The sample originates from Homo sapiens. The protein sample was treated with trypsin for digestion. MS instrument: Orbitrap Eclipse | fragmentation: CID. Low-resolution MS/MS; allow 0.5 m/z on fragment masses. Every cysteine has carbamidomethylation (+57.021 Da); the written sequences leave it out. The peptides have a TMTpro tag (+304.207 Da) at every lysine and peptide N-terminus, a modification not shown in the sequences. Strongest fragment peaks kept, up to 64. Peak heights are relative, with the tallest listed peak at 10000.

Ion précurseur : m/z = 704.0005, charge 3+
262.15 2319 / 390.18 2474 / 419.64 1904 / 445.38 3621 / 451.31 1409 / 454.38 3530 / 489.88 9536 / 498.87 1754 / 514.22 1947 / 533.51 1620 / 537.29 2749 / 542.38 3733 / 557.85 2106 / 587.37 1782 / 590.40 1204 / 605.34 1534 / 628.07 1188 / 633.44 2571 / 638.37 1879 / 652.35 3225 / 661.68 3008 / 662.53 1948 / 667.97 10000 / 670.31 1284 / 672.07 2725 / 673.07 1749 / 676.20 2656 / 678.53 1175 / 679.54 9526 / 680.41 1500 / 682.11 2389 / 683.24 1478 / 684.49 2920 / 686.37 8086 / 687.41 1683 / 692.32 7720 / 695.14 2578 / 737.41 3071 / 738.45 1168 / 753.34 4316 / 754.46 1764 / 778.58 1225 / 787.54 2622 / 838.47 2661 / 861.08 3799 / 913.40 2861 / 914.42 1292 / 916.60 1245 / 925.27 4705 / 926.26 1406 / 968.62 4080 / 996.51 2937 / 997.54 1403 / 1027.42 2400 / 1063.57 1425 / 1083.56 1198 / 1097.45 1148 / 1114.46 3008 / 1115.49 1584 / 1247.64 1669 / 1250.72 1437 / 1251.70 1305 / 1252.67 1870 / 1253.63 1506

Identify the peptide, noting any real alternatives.
FGEVTSASNCTDFQSR
ID confidence: 0.99

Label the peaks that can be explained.
| m/z | ion |
|---|---|
| 262.15 | y2 |
| 390.18 | y3 |
| 514.22 | y8++ |
| 533.51 | b8-H2O++ |
| 537.29 | y4 |
| 542.38 | b8++ |
| 557.85 | y9++ |
| 590.40 | b9-H2O++ |
| 638.37 | b3 |
| 652.35 | y5 |
| 670.31 | b10-H2O++ |
| 679.54 | b10++ |
| 737.41 | b4 |
| 738.45 | b4 M+1 |
| 753.34 | y6 |
| 754.46 | y6 M+1 |
| 778.58 | b12-H2O++ |
| 787.54 | b12++ |
| 838.47 | b5 |
| 861.08 | b13++ |
| 913.40 | y7 |
| 914.42 | y7 M+1 |
| 925.27 | b14++ |
| 968.62 | b15++ |
| 996.51 | b7 |
| 997.54 | b7 M+1 |
| 1027.42 | y8 |
| 1083.56 | b8 |
| 1097.45 | y9-NH3 |
| 1114.46 | y9 |
| 1115.49 | y9 M+1 |

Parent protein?
Serine--tRNA ligase, mitochondrial (SARS2, Q9NP81), residues 416 to 431.

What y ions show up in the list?
y2, y3, y4, y5, y6, y7, y8 and y9.